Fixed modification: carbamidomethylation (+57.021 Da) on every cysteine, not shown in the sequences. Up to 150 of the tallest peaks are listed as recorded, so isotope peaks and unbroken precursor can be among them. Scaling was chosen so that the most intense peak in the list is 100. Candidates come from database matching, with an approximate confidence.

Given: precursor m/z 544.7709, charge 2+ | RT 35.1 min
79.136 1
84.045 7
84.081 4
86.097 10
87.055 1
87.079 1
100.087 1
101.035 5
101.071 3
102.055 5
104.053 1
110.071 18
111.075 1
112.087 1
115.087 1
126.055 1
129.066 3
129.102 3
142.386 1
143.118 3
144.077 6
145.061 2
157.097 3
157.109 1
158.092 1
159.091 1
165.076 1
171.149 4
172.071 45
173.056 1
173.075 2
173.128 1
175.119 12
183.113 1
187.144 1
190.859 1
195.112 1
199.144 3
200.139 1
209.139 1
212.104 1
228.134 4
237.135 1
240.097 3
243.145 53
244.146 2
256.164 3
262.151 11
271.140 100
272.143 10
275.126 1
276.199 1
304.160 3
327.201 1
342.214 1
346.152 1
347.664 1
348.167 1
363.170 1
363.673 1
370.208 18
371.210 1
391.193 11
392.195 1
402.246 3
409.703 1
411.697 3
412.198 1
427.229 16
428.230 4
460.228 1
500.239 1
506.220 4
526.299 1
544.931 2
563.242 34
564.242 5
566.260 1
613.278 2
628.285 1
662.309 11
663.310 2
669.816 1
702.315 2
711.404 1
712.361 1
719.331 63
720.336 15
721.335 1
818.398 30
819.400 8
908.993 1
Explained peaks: 84.045 (Imm-E-H2O), 101.035 (b1+), 102.055 (Imm-E), 112.087 (Imm-R-NH3), 129.102 (VG-CO internal), 144.077 (a2+), 145.061 (GD-CO internal), 157.097 (VG internal), 157.109 (y1-H2O+), 158.092 (y1-NH3+), 171.149 (VV-CO internal), 172.071 (b2+), 173.056 (GD internal), 173.075 (b2+ isotope), 175.119 (y1+), 199.144 (VV internal), 243.145 (a3+), 244.146 (a3+ isotope), 256.164 (VVG internal), 262.151 (y2+), 271.140 (b3+), 272.143 (b3+ isotope), 327.201 (AVVG internal), 342.214 (a4+), 370.208 (b4+), 371.210 (b4+ isotope), 391.193 (y3+), 392.195 (y3+ isotope), 409.703 (y8++), 427.229 (b5+), 428.230 (b5+ isotope), 506.220 (y4+), 526.299 (b6+), 563.242 (y5+), 564.242 (y5+ isotope), 662.309 (y6+), 663.310 (y6+ isotope), 719.331 (y7+), 720.336 (y7+ isotope), 721.335 (y7+ 2nd isotope), 818.398 (y8+), 819.400 (y8+ isotope)
ID: (+43.01)-GAVVGVGDESR
P(correct): 99%
Theoretical neutral mass: 1087.5258 Da | Error: +1.3 ppm | Cleavages seen: 10 of 10 | Protein: BCL11 transcription factor A (BCL11A, Q9H165) | Position in protein: 531-541 | Organism: Homo sapiens | Stretches of unproven order: none

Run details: The sample was sourced from Homo sapiens. Proteolysis was carried out with trypsin. Dissociation method: HCD.